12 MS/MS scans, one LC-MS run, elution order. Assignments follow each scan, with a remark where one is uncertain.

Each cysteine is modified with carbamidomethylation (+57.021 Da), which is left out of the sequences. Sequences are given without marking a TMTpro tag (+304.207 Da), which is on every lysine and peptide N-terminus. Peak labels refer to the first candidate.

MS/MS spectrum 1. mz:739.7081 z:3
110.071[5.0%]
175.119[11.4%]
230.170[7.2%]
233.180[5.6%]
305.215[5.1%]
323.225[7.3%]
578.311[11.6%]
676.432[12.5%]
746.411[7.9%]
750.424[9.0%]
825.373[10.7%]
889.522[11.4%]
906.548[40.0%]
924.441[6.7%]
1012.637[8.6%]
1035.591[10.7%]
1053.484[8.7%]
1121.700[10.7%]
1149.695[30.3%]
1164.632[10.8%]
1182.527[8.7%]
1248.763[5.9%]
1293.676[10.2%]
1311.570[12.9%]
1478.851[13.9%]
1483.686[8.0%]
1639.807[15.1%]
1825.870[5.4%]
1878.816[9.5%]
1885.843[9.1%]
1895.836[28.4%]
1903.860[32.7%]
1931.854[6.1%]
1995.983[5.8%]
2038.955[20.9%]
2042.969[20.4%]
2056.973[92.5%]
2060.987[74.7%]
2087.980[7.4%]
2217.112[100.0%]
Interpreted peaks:
175.119: y1
305.215: tag ion
578.311: b3
825.373: b5
889.522: y4-NH3
906.548: y4
924.441: b6
1035.591: y5
1053.484: b7
1164.632: y6
1182.527: b8
1293.676: y7
1311.570: b9
1639.807: y10
1825.870: y12
2217.112: parent
Candidate: SADCSVEEEPW[Oxidation]KR
Est. probability: 60%
Not ruled out: SADCSVEEEP[Oxidation]WKR (prob. 15%)
The doubt is over which residue is modified.

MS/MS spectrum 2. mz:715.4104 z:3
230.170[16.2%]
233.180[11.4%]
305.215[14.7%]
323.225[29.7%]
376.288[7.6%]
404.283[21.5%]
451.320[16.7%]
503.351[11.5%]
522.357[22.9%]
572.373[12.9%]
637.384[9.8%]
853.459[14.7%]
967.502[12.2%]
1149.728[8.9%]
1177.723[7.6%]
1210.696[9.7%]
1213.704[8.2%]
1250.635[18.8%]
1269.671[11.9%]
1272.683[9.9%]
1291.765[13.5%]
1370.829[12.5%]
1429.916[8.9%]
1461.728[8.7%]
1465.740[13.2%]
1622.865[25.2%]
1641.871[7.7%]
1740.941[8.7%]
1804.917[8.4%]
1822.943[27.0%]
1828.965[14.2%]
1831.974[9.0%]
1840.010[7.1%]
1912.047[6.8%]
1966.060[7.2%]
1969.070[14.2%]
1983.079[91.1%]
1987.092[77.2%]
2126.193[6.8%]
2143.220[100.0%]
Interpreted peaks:
305.215: tag ion
376.288: a1
404.283: b1
451.320: y1
503.351: b2
522.357: y2
1622.865: b11
1641.871: y11
1740.941: y12
Candidate: VVAEEEQLRLEAK and a sodium ion in place of a proton (+21.982 Da), position not fixed by the fragments
Est. probability: 40%

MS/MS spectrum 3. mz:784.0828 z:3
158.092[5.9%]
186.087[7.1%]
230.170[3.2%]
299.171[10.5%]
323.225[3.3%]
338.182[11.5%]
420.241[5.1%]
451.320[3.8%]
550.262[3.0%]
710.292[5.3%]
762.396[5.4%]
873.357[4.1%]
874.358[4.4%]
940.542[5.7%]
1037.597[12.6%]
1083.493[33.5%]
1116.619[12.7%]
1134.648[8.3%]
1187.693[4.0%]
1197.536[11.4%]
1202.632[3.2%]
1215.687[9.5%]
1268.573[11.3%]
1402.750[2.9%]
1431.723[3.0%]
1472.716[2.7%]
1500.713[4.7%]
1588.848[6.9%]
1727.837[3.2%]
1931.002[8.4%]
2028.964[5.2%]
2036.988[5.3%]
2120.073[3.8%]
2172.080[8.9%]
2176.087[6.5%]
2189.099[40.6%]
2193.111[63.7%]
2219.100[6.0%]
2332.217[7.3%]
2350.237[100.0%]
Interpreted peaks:
420.241: b1
451.320: y1
762.396: b4
1202.632: y8
1402.750: y10
1472.716: a11
1500.713: b11
1588.848: y12
1727.837: b13
1931.002: y15
2350.237: parent
Candidate: DVQDSVTVSNEVQTAK + a sodium ion in place of a proton (+21.982 Da) (site open)
Est. probability: 40%

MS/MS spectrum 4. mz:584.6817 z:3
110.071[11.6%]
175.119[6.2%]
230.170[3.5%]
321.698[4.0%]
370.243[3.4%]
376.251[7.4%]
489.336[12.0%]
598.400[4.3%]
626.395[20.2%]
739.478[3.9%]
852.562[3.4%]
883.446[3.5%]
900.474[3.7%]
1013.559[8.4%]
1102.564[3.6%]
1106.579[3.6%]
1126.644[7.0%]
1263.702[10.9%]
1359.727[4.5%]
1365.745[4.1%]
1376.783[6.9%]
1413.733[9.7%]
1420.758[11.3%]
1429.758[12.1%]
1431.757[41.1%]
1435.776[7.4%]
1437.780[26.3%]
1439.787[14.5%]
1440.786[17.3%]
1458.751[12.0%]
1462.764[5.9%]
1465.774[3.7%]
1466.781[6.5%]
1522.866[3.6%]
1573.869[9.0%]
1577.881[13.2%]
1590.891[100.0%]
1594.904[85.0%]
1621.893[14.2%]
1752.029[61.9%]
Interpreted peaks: none
Candidate: not identified

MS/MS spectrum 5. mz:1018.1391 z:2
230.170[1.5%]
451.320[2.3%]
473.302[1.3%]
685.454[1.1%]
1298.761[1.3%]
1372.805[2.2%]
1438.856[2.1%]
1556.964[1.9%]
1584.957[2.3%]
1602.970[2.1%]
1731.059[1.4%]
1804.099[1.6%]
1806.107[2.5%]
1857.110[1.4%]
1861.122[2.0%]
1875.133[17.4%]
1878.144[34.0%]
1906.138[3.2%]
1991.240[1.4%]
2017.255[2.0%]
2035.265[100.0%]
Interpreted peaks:
451.320: y1
1298.761: y9
1372.805: b7
1556.964: a9
1584.957: b9
2035.265: parent
Candidate: KQTALAELVK, carrying a sodium ion in place of a proton (+21.982 Da) at an undetermined site
Est. probability: 40%

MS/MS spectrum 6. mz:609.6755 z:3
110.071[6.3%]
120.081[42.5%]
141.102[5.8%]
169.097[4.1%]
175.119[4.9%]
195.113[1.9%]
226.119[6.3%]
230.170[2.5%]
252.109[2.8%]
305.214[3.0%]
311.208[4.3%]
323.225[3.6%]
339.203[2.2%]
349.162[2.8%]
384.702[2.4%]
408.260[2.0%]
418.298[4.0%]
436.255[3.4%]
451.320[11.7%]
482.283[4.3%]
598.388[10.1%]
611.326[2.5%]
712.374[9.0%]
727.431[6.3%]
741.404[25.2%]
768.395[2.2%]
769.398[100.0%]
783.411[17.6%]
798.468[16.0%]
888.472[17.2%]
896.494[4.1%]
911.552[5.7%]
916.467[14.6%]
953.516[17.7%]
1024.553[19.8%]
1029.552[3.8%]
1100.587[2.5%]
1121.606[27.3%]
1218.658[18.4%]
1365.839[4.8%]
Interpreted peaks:
110.071: imm H
120.081: imm F
305.214: tag ion
408.260: a1
436.255: b1
451.320: y1
598.388: y2
727.431: y3
741.404: a4
769.398: b4
798.468: y4
888.472: a5
911.552: y5
916.467: b5
1029.552: b6
1100.587: b7
Candidate: MVN[Ammonia-loss]HFIAEFK
Est. probability: 70%

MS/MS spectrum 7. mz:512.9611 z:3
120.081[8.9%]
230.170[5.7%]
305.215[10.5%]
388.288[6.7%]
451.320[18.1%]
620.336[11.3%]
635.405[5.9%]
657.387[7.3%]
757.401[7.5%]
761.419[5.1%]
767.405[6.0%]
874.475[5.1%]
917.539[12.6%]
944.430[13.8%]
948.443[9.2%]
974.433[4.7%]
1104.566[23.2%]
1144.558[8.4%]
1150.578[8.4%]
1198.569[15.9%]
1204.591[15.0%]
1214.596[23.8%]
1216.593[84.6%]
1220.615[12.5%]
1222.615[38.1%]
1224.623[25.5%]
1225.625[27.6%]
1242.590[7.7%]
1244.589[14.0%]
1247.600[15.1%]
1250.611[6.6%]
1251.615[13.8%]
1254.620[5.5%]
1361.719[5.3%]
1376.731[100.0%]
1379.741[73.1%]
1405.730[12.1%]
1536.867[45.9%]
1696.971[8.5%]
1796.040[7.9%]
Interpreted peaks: none
Candidate: none found

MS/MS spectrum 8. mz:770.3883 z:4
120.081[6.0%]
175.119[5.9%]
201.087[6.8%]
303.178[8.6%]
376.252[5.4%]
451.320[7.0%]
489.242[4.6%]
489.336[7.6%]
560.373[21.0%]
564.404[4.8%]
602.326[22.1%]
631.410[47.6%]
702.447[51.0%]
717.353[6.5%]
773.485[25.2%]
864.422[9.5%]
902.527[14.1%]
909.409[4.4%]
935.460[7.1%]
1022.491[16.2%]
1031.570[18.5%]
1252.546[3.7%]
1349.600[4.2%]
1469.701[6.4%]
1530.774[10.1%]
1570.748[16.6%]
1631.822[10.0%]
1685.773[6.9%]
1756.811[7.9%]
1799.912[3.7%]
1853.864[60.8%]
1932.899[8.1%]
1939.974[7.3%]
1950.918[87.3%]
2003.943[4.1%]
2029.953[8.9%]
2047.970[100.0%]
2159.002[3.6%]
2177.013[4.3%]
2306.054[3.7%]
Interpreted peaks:
120.081: imm F
175.119: y1
201.087: int. AE
303.178: y2
376.252: b1
489.242: y4
489.336: b2
560.373: b3
602.326: y5
631.410: b4
702.447: b5
717.353: y6
773.485: b6
864.422: y7
902.527: b7
935.460: y8
1022.491: y9
1031.570: b8
1530.774: b13
1631.822: b14
1685.773: y16
1756.811: y17
1799.912: b16
1853.864: y18
1932.899: y19-H2O
1939.974: b18-H2O
1950.918: y19
2029.953: y20-H2O
2047.970: y20
2159.002: y21-H2O
2177.013: y21
2306.054: y22
Candidate: ALAAAAEEPPPADTPAASVSAFDLGEQR and a sodium ion in place of a proton (+21.982 Da), position not fixed by the fragments
Est. probability: 90%
From protein: Centromere protein V (Cenpv, D4A9A3); Species: Rattus norvegicus

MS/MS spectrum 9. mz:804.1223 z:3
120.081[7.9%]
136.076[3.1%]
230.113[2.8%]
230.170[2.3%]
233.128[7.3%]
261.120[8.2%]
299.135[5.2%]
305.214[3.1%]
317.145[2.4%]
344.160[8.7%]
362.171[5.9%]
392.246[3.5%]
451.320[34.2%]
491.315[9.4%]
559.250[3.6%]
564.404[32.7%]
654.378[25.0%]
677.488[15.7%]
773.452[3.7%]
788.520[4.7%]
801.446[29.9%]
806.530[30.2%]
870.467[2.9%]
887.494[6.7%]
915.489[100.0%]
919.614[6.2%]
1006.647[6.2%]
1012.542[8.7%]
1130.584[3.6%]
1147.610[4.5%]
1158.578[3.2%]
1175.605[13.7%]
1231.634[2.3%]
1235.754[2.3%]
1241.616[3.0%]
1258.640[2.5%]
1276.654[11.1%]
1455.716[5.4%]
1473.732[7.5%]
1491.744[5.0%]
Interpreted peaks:
120.081: imm F
136.076: imm Y
230.113: int. TQ
299.135: int. TQS-H2O
305.214: tag ion
317.145: int. TQS
344.160: int. PYT-H2O
362.171: int. PYT
392.246: b1
451.320: y1
491.315: b2
564.404: y2
654.378: b3
677.488: y3
773.452: a4
788.520: y4-H2O
801.446: b4
806.530: y4
887.494: a5
915.489: b5
919.614: y5
1006.647: y6
1012.542: b6
1147.610: a7
1158.578: b7-NH3
1175.605: b7
1235.754: y8
1258.640: b8-H2O
1276.654: b8
1473.732: b10-H2O
1491.744: b10
Candidate: SVYFNPYTQSIEILK
Est. probability: 99%
From protein: Tryptophan 5-hydroxylase 2 (Tph2, Q8CGU9); Species: Rattus norvegicus

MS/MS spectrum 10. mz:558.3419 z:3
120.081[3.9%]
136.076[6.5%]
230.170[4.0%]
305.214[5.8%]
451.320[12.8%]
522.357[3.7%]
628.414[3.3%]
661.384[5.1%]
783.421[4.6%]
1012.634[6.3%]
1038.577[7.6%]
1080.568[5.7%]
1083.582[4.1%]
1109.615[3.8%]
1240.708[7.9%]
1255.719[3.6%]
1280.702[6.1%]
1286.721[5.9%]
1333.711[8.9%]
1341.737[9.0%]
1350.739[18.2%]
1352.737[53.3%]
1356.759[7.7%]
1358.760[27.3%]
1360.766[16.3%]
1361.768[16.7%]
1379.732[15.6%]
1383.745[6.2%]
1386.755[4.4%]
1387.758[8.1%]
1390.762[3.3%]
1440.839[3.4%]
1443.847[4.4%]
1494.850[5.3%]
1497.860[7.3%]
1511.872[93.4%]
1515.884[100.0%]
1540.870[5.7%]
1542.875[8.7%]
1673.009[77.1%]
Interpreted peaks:
305.214: tag ion
451.320: y1
661.384: b3
1012.634: y6
1038.577: b6
1109.615: b7
1255.719: y8
1673.009: parent
Candidate: LNELLEAIK, carrying a sodium ion in place of a proton (+21.982 Da) at an undetermined site
Est. probability: 40%

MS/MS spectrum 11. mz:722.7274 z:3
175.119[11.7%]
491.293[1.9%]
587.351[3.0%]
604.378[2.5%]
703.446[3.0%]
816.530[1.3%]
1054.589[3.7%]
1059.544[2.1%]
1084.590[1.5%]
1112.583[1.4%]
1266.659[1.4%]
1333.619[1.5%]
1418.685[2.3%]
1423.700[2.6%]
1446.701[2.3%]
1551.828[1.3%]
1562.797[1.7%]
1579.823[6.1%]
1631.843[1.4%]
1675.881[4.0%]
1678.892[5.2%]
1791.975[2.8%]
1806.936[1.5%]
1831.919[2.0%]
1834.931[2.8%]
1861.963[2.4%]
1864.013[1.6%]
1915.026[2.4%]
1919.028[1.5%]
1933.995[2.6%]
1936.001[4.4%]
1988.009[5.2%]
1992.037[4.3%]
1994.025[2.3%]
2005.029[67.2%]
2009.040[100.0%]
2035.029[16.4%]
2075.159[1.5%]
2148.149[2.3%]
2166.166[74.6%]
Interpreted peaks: none
Candidate: no reliable match

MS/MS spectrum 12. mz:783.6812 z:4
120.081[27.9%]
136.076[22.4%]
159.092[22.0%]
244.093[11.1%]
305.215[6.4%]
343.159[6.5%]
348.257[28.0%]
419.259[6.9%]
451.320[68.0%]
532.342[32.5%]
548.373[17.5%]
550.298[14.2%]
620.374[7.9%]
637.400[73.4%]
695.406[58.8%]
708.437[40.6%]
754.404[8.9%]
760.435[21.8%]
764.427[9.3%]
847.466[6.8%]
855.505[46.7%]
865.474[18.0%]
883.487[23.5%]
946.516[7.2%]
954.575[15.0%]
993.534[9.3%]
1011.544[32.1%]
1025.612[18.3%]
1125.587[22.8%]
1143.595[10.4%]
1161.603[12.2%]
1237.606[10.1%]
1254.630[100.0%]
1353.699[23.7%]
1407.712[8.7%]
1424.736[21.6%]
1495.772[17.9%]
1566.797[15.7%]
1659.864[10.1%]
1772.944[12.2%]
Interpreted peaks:
120.081: imm F
136.076: imm Y
159.092: imm W
244.093: int. NE
305.215: tag ion
343.159: int. NEV
419.259: b1
451.320: y1
532.342: b2
620.374: y2-NH3
637.400: y2
695.406: b3
708.437: y3
764.427: b4-H2O
855.505: y4
865.474: b5-H2O
883.487: b5
954.575: y5
993.534: b6-H2O
1011.544: b6
1025.612: y6
1125.587: b7
1237.606: b8-NH3
1254.630: b8
1353.699: b9
1407.712: b10-NH3
1424.736: b10
1495.772: b11
1566.797: b12
Candidate: NIYSTQNEVAAALAEAGVAVFAWK
Est. probability: 99%
From protein: S-adenosylhomocysteine hydrolase-like protein 1 (Ahcyl1, B5DFN2); Species: Rattus norvegicus

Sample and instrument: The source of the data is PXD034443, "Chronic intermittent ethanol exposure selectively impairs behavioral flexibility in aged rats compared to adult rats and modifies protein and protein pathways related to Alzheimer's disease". Derived from Rattus norvegicus. Young adult (8 weeks) and aged (70 weeks) rats received ethanol or water by gavage every other day ten times, then were tested for spatial memory and behavioral flexibility. Hippocampal proteomes and phosphoproteomes were compared between ethanol- and water-treated rats within each age group using TMTpro multiplexing, with one plex per age group fractionated into many runs. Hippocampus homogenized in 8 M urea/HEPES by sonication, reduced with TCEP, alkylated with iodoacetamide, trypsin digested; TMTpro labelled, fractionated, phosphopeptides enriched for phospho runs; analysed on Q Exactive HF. Sample details: material: hippocampus; time: aged (70 weeks old at start); tmt mix: ethanol gavage and water gavage rats; fraction: 15. Digestion protease: trypsin. Source instrument: Q Exactive HF.